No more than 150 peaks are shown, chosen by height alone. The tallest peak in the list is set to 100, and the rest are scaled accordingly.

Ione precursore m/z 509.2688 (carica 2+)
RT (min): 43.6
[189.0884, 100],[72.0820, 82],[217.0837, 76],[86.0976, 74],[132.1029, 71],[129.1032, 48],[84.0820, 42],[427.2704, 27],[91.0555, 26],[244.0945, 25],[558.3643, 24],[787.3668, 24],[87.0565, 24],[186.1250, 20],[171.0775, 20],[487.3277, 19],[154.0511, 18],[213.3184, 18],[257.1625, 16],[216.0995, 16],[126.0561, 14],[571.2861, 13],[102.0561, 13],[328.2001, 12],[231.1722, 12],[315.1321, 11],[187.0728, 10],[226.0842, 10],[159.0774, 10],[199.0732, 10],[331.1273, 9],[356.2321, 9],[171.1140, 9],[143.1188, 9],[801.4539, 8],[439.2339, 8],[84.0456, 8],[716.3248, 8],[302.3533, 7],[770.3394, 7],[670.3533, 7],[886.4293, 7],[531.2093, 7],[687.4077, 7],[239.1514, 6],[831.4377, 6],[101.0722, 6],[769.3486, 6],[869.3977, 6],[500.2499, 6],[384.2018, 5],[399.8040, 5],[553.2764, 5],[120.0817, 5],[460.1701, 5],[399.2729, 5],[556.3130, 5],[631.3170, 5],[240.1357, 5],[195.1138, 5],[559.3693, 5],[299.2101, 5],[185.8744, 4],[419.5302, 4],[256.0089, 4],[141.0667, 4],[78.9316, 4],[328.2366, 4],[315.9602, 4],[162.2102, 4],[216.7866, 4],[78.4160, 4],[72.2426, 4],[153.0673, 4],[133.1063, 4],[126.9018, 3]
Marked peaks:
132.10: y1
231.17: y2
487.33: y5
558.36: y6
687.41: y7
801.45: y8
217.08: b2
331.13: b3
460.17: b4
531.21: b5
716.32: b7
787.37: b8
886.43: b9
199.07: b2-H2O
769.35: b8-H2O
770.34: b8-NH3
869.40: b9-NH3
189.09: a2
143.12: internal AV-CO
171.11: internal AV
186.13: internal GK
216.10: internal EN-CO
226.08: internal EN-H2O
244.09: internal EN
257.16: internal AGK
299.21: internal KAV
315.13: internal NEA
328.20: internal AGKA
356.23: internal GKAV
72.08: immonium V
84.05: immonium E-H2O
84.08: immonium K-NH3
86.10: immonium L/I
87.06: immonium N
102.06: immonium E
133.11: y1 M+1
559.37: y6 M+1
Rank 1: SENEAGKAVL
Certainty: almost certain, 99%
Calculated mass: 1016.5138 Da
Mass error: +9.0 ppm
Intensity explained: 70%
Bond coverage: 7 of 9
Species: Homo sapiens
Order not fixed by the main ion series: S1-E2, G6-K7

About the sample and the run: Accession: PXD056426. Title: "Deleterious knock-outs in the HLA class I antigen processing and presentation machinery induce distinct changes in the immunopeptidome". Taxonomy: Homo sapiens. Undigested sample; no protease applied. MS2 spectra: HCD, acquired on Q Exactive HF.